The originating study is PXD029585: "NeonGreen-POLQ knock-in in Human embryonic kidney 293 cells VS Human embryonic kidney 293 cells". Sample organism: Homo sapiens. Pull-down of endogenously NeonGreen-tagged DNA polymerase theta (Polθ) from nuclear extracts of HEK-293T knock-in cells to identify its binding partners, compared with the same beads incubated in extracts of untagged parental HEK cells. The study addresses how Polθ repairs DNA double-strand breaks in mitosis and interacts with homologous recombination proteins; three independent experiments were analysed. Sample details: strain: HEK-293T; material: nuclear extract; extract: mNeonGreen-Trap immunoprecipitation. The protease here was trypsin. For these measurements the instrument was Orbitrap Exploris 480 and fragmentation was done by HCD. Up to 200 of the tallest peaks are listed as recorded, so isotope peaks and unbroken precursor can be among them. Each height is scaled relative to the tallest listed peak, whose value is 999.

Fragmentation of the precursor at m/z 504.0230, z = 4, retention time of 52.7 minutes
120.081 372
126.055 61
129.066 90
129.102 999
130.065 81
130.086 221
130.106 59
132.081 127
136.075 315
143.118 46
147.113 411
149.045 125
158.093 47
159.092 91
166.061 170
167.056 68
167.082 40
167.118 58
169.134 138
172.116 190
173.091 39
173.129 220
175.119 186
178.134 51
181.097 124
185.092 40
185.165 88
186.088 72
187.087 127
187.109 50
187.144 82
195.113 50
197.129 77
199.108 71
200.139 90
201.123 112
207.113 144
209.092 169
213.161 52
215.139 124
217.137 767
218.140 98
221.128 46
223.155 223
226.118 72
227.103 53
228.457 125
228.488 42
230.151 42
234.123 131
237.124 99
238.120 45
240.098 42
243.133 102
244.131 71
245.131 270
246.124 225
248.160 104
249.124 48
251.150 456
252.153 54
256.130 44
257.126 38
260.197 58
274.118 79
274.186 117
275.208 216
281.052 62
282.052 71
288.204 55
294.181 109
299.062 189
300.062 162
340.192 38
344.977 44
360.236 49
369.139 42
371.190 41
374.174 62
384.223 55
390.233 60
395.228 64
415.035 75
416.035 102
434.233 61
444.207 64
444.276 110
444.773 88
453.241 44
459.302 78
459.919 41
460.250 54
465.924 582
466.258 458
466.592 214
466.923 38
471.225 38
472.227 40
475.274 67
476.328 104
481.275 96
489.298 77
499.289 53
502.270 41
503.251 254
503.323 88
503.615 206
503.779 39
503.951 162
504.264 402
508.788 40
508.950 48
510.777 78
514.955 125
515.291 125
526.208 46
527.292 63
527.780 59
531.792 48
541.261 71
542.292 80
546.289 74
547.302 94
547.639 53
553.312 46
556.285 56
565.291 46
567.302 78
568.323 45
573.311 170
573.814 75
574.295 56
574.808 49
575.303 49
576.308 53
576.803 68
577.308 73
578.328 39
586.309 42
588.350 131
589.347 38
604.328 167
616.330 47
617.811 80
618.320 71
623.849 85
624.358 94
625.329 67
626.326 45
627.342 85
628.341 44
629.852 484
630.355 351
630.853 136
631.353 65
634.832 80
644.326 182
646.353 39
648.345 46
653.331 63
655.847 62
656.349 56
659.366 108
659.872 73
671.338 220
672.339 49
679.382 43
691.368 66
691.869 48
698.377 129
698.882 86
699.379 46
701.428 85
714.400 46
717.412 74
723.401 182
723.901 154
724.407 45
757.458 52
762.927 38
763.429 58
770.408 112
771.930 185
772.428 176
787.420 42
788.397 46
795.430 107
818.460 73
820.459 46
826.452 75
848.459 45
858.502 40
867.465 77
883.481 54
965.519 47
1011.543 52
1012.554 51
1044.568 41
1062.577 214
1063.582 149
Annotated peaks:
mz,ion
120.081,Imm-F
129.102,y1-H2O
130.086,y1-NH3
130.106,y1-H2O 13C
147.113,y1
187.109,y3-NH3^2+
217.137,a2
218.140,a2 13C
245.131,b2
256.130,int(PSA)
275.208,y2
374.174,b3
384.223,int(PSAK)
390.233,y3
471.225,b4
481.275,int(PPSAK)
489.298,y4
514.955,y14^3+
515.291,y14^3+ 13C
531.792,y9^2+
547.302,y15^3+
547.639,y15^3+ 13C
578.328,int(PPPSAK)
604.328,y5
628.341,int(PSAKPF)
714.400,y13-H2O^2+
717.412,y6
723.401,y13^2+
723.901,y13^2+ 13C
724.407,y13^2+ 13C2
762.927,y14-H2O^2+
763.429,y14-H2O^2+ 13C
771.930,y14^2+
772.428,y14^2+ 13C
818.460,y7
820.459,y15^2+
965.519,y8
1044.568,y9-H2O
1062.577,y9
1063.582,y9 13C
Interpretation: MLEPPPSAKPFTIDVDKK
Estimated probability: 0.99
Competing matches: nothing close
Modifications: none | Formula: C92H149N21O27S | Calculated monoisotopic mass: 2012.0652 Da | Intensity explained: 28% | Backbone bonds with an ion: 13 of 17 | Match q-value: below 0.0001 | Taxon: Homo sapiens | Residues whose order the peaks leave open: M1-L2, P6-K9